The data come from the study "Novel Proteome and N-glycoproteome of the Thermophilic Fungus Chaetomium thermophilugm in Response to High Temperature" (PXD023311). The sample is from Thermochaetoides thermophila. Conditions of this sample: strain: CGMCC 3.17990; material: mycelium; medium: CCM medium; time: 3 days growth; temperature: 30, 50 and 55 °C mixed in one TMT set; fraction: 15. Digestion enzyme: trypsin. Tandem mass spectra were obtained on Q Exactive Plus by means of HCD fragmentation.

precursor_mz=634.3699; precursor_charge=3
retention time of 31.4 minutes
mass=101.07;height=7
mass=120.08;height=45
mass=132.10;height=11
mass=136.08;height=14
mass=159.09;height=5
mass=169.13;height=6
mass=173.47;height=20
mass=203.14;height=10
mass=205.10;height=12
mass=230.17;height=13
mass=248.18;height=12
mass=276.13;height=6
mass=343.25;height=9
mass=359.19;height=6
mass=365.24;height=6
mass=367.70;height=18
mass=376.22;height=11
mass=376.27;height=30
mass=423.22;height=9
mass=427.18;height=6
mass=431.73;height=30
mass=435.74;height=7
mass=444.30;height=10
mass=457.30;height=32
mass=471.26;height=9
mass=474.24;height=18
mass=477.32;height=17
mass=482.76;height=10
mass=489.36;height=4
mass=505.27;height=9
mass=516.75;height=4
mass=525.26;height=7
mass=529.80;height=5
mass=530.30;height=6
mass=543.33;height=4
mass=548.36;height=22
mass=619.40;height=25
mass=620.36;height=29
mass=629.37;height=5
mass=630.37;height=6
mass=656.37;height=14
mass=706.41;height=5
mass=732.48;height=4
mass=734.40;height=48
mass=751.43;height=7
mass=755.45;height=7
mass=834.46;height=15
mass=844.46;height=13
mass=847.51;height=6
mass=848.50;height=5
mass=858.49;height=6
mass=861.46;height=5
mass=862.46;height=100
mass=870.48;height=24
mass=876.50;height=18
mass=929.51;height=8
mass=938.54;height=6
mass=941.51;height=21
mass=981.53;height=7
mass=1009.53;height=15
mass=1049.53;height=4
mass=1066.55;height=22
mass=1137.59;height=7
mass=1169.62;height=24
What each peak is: y1 (376.27), y2 (477.32), y3 (548.36), y4 (619.40), y5 (732.48), y6 (847.51), b1 (343.25), b2 (444.30), b4 (656.37), b5 (755.45), b6 (870.48), b7 (941.51), b9 (1169.62), PDVD internal (427.18), tag ion (230.17)
Ranked matches:
  (+229.16)-LTPDVDALDIAATK(+229.16) (prob. 99%)
Modifications: a TMT 6/10/11-plex tag on the N-terminus and a TMT 6/10/11-plex tag on K14; Chemical formula: C79[13C]8H147N17[15N]2O27; Theoretical neutral mass: 1900.0923 Da; Share of listed intensity explained: 26%; Backbone bonds with an ion: 12 of 13; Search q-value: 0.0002; From protein: 60S ribosomal protein L25-like protein (CTHT_0023650, G0S507); Position in protein: 139-152; Taxon: Chaetomium thermophilum; Observed mass: 1900.088 Da
Further peaks fit a co-eluting peptide: (+229.16)-ALELTGDVELVAVNAR (3+), giving y5 (530.30), b3 (543.33), y6 (629.37), b7 (929.51)